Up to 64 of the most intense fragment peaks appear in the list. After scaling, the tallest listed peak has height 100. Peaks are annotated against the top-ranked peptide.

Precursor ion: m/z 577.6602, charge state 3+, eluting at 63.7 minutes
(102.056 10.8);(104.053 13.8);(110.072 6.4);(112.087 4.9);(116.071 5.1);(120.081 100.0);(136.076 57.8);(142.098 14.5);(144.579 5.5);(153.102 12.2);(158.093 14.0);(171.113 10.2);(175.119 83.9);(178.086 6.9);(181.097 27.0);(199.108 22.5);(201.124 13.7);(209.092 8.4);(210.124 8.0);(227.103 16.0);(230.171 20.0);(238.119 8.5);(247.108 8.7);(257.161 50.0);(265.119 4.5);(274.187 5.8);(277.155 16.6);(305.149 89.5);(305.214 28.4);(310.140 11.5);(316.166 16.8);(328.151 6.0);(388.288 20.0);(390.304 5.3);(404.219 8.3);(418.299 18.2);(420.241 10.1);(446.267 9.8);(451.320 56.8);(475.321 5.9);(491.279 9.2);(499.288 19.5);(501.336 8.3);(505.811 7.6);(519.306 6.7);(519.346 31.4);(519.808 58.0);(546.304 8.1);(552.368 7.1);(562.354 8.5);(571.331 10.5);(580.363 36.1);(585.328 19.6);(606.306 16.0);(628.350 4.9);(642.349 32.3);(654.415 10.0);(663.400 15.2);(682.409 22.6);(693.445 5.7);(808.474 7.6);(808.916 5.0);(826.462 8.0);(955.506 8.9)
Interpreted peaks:
| m/z | ion |
|---|---|
| 451.320 | y1 |
| 580.363 | y2 |
| 418.299 | b1 |
| 955.506 | b5 |
| 562.354 | y2-H2O |
| 390.304 | a1 |
| 519.346 | a2 |
| 102.056 | E immonium |
| 104.053 | M immonium |
| 136.076 | Y immonium |
| 305.214 | tag ion |
Peptide: [+304.2071]-LEMNYVPEK[+304.2071] - probable, 95%
Mods: a TMTpro tag on the N-terminus and a TMTpro tag on K9 | Calculated monoisotopic mass: 1729.9570 Da | Precursor mass error: +1.0 ppm | Matched intensity: 23% | Measured neutral mass: 1729.959 Da | Order taken from the database: E2-Y5, V6-P7

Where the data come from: Organism: Arabidopsis thaliana. Sample details: material: seedlings; medium: MS solid medium. For digestion, trypsin was used. Spectra from Q Exactive HF, fragmentation method HCD.